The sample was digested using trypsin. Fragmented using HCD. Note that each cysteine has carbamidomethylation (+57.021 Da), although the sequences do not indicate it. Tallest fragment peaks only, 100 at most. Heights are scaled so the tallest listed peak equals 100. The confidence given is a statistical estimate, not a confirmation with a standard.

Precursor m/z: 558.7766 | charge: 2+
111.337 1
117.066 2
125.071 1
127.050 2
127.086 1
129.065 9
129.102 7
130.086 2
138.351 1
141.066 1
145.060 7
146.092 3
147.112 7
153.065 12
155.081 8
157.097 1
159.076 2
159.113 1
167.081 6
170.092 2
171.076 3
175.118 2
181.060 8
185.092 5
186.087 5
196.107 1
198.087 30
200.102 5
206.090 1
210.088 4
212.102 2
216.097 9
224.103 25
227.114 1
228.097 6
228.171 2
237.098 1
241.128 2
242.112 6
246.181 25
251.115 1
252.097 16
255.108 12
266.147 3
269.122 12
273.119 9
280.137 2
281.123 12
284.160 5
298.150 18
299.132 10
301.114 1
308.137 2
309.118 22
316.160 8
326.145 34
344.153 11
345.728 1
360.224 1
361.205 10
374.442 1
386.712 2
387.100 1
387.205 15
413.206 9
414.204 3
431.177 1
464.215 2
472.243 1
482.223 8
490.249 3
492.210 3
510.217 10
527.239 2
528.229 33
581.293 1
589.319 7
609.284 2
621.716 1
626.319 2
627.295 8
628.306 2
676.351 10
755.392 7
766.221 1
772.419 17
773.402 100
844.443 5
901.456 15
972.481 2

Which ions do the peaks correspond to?
147.112: y1 +K, 246.181: y2 +V, 361.205: y3 +N(deam), 490.249: y4 +E, 589.319: y5 +V, 676.351: y6 +S, 773.402: y7 +P, 387.205: y7²⁺, 844.443: y8 +A, 901.456: y9 +G, 145.060: b2 +GS, 216.097: b3 +A, 273.119: b4 +G, 344.153: b5 +A, 129.102: y1-H2O, 130.086: y1-NH3, 228.171: y2-H2O, 472.243: y4-H2O, 755.392: y7-H2O, 414.204: y8-NH3²⁺, 127.050: b2-H2O, 198.087: b3-H2O, 255.108: b4-H2O, 326.145: b5-H2O, 117.066: a2, 316.160: a5, 129.065: AG internal, 141.066: SA-H2O internal, 157.097: PS-CO internal, 159.076: SA internal, 167.081: PS-H2O internal, 185.092: PS internal, 200.102: AGA internal, 266.147: PSV-H2O internal, 284.160: PSV internal, 431.177: SVEN(deam) internal, 528.229: PSVEN(deam) internal, 627.295: PSVEN(deam)V internal

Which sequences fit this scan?
  GSAGAPSVEN(deam)VK | 99%

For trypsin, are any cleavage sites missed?
No.

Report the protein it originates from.
Protein phosphatase 1A (PPM1A, P35813), residues 87 to 98.

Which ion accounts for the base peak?
Identity of m/z 773.402: y7 - the last 7 residues (PSVENVK), charge 1+.

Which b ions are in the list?
b2, b3, b4 and b5.